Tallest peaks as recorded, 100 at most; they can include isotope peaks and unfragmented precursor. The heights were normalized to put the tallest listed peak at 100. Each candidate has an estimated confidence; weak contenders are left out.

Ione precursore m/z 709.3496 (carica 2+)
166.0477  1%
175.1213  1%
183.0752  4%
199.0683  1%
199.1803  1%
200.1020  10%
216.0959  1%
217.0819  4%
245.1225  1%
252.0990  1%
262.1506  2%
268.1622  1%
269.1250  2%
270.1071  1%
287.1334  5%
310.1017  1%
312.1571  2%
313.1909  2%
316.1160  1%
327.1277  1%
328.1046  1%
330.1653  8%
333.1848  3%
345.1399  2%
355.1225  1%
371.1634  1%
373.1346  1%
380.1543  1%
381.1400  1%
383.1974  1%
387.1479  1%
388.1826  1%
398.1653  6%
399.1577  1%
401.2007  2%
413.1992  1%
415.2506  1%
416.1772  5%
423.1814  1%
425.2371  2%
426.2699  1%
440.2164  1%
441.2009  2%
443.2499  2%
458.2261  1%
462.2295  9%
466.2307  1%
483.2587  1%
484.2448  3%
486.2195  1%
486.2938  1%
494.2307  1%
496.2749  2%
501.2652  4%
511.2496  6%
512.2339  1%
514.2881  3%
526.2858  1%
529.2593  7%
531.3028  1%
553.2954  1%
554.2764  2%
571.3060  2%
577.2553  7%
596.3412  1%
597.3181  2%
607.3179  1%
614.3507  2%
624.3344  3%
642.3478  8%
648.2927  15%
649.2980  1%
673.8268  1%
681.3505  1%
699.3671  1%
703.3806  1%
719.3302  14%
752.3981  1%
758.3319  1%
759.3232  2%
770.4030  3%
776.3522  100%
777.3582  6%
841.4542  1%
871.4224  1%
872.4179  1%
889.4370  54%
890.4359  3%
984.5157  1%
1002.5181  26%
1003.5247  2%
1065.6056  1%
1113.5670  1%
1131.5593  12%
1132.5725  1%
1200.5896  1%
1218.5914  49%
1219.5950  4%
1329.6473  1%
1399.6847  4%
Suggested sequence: AQSELLGAADEASR
Estimated confidence: firm, 99%
PTMs: none
Molecular formula: C57H96N18O24
Cleavages seen: 13 of 13
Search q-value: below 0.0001
Residues the ladder does not order: none
Annotated peaks: 175.1213 y1 +R | 262.1506 y2 +S | 333.1848 y3 +A | 462.2295 y4 +E | 577.2553 y5 +D | 648.2927 y6 +A | 719.3302 y7 +A | 776.3522 y8 +G | 889.4370 y9 +L | 1002.5181 y10 +L | 1131.5593 y11 +E | 1218.5914 y12 +S | 673.8268 y13 2+ +Q | 200.1020 b2 +AQ | 287.1334 b3 +S | 416.1772 b4 +E | 529.2593 b5 +L | 642.3478 b6 +L | 699.3671 b7 +G | 770.4030 b8 +A | 245.1225 y2-NH3 | 759.3232 y8-NH3 | 871.4224 y9-H2O | 984.5157 y10-H2O | 1200.5896 y12-H2O | 183.0752 b2-NH3 | 269.1250 b3-H2O | 270.1071 b3-NH3 | 398.1653 b4-H2O | 511.2496 b5-H2O | 512.2339 b5-NH3 | 624.3344 b6-H2O | 681.3505 b7-H2O | 752.3981 b8-H2O | 388.1826 a4 | 501.2652 a5 | 614.3507 a6 | 216.0959 int QS | 217.0819 int SE | 312.1571 int SEL-H2O | 327.1277 int QSE-H2O | 330.1653 int SEL | 345.1399 int QSE | 387.1479 int AADE | 443.2499 int SELL | 458.2261 int QSEL | 649.2980 y6 13C | 777.3582 y8 13C | 872.4179 y9-H2O 13C | 890.4359 y9 13C | 1003.5247 y10 13C | 1132.5725 y11 13C | 1219.5950 y12 13C

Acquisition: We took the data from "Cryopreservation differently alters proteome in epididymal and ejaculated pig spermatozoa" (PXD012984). Sample from Sus scrofa domesticus. Sample conditions: material: spermatozoa. The protease here was trypsin. Instrument: TripleTOF 5600.